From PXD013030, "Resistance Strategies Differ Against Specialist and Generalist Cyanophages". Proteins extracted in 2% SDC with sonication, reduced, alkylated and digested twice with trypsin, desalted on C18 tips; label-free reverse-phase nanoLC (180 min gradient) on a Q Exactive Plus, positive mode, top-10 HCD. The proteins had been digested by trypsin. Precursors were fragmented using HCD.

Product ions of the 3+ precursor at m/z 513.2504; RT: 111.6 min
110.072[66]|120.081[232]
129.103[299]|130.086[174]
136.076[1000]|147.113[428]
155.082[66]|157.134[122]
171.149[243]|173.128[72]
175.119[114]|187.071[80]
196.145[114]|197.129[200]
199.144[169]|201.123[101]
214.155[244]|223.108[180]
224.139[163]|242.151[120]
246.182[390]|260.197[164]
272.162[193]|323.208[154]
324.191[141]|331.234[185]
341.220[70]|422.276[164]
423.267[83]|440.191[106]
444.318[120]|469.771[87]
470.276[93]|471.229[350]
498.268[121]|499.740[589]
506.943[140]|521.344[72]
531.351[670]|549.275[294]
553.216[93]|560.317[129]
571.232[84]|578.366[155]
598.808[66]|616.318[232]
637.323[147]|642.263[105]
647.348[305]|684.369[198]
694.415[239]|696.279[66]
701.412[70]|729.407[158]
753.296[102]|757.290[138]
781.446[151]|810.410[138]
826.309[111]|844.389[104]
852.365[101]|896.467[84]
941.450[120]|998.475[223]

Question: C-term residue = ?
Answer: Lysine, K.

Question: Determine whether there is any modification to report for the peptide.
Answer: No.

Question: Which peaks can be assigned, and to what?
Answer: 110.07 = imm(H), 129.10 = y1-H2O, 130.09 = y1-NH3, 136.08 = imm(Y), 147.11 = y1, 260.20 = y2, 272.16 = internal SLA, 331.23 = y3, 440.19 = b4, 444.32 = y4, 531.35 = y5, 553.22 = b5-H2O, 571.23 = b5, 642.26 = b6, 694.42 = y6, 757.29 = b7, 781.45 = y7, 826.31 = b8-H2O, 896.47 = y8

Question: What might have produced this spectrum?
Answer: NTHSMADSYSLAIK
Conf.: 99%
Next best: nothing close
Probably mixed in: QLVVVGPC[Carbamidomethyl]SVHDVK [z=3] - 242.15 = b2, 246.18 = y2, 341.22 = b3, 498.27 = y4, 684.37 = y6, 941.45 = y8, 998.48 = y9